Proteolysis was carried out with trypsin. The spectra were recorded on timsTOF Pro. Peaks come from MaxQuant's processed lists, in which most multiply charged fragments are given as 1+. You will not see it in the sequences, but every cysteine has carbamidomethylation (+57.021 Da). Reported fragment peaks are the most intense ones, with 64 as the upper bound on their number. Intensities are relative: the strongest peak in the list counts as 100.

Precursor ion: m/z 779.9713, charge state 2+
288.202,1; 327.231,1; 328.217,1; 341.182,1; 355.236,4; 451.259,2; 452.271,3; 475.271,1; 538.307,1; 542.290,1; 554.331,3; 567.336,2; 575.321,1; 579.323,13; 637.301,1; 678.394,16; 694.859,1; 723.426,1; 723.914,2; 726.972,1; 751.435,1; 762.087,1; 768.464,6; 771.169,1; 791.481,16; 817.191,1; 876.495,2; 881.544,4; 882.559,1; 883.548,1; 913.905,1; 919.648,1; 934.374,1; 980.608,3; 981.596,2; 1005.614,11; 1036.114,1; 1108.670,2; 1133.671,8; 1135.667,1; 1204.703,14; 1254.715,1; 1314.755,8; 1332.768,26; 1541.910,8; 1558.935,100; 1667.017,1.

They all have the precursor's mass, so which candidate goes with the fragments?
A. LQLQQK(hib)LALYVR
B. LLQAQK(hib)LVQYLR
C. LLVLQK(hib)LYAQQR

Select B (LLQAQK(hib)LVQYLR).

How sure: high
Ion assignments: 288.202 (y(2)+), 355.236 (b(3)+), 451.259 (y(3)+), 542.290 (internal QAQK(hib)), 554.331 (b(5)+), 567.336 (y(8)++), 579.323 (y(4)+), 678.394 (y(5)+), 723.426 (y(11)++), 751.435 (b(6)-NH3+), 768.464 (b(6)+), 791.481 (y(6)+), 881.544 (b(7)+), 980.608 (b(8)+), 1005.614 (y(7)+), 1108.670 (b(9)+), 1133.671 (y(8)+), 1204.703 (y(9)+), 1254.715 (b(10)-NH3+), 1332.768 (y(10)+), 1558.935 (parent+)